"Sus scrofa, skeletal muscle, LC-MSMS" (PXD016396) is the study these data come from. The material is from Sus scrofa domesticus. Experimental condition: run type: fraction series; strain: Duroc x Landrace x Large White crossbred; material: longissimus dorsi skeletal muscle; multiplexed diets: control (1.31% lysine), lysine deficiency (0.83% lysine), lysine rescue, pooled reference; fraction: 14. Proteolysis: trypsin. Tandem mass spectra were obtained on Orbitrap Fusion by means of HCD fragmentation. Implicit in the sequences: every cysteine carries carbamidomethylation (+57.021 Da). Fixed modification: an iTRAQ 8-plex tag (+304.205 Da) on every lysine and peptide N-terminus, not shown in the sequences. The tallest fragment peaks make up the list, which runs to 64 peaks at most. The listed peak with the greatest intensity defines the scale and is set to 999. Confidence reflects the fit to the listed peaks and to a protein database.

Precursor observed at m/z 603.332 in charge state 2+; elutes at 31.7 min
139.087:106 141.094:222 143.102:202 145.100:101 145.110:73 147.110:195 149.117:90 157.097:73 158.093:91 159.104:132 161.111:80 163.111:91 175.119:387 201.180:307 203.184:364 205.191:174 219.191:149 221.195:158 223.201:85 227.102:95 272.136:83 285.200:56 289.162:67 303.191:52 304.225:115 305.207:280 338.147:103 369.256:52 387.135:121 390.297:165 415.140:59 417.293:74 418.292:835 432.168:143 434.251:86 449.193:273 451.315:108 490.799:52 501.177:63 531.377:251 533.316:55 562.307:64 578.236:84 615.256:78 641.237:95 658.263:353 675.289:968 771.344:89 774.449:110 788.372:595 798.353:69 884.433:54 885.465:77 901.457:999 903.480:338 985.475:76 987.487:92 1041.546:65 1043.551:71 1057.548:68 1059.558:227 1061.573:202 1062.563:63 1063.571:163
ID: IIPECNR
ID confidence: 0.99
Modifications: only the fixed ones
Backbone bonds with an ion: 6 of 6
Precursor neutral mass: 1204.649 Da
Peptide ends: one end was not made by the enzyme
Stretches of unproven order: none
Marked peaks: 158.093 = y1-NH3, 175.119 = y1, 272.136 = y2-NH3, 289.162 = y2, 338.147 = y5^2, 387.135 = int PEC, 432.168 = y3-NH3, 449.193 = y3, 501.177 = int PECN, 531.377 = b2, 578.236 = y4, 658.263 = y5-NH3, 675.289 = y5, 771.344 = y6-NH3, 788.372 = y6